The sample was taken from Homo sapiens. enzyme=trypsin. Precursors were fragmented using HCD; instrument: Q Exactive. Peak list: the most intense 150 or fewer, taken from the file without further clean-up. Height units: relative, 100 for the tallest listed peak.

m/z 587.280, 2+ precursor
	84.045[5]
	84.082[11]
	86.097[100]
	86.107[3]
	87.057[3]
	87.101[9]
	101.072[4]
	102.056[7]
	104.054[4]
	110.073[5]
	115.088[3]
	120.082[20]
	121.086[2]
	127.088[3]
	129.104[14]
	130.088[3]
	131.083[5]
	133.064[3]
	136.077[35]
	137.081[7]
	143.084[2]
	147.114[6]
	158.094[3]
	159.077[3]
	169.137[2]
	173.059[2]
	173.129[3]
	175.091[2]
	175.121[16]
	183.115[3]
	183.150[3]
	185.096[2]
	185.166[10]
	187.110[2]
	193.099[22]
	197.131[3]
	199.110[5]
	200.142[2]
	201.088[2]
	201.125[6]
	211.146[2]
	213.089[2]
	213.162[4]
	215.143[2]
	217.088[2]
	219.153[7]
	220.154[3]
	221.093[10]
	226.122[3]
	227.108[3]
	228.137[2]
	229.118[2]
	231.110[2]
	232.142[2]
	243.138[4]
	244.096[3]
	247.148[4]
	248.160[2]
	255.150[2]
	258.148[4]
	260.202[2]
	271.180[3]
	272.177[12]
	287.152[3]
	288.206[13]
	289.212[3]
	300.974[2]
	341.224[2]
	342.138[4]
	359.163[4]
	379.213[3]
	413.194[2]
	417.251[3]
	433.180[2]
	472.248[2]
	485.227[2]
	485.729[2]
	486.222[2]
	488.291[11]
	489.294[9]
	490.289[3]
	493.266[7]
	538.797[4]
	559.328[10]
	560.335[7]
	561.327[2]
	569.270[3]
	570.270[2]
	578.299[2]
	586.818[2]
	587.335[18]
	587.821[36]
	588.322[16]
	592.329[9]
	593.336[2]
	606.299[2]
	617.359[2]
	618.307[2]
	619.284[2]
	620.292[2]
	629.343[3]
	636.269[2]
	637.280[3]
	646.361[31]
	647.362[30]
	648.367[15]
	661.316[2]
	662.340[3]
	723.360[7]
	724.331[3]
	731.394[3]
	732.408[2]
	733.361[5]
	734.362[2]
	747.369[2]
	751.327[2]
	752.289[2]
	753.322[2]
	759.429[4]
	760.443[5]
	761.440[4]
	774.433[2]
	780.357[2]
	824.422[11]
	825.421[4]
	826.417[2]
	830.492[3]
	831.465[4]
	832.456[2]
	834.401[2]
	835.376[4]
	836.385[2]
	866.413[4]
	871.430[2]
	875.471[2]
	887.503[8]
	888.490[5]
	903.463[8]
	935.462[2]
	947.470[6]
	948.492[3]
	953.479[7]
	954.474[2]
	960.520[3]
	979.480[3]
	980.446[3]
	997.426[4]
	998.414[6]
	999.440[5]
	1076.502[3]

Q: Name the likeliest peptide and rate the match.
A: GYETMVNFGR, 99%

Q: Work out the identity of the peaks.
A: Imm-E-H2O at 84.045 | Imm-N at 87.057 | Imm-E at 102.056 | Imm-M at 104.054 | Imm-F at 120.082 | Imm-F isotope at 121.086 | Imm-Y at 136.077 | Imm-Y isotope at 137.081 | y1-NH3 at 158.094 | y1 at 175.121 | a2 at 193.099 | b2 at 221.093 | y2 at 232.142 | y3 at 379.213 | b4-H2O at 433.180 | y4 at 493.266 | y5 at 592.329 | y5 isotope at 593.336 | y6 at 723.360 | y7 at 824.422 | y7 isotope at 825.421 | y7 2nd isotope at 826.417 | y8-H2O at 935.462 | y8 at 953.479 | y8 isotope at 954.474 | b9 at 999.440

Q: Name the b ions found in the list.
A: b2 and b9.

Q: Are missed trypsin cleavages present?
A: Missed sites: 0.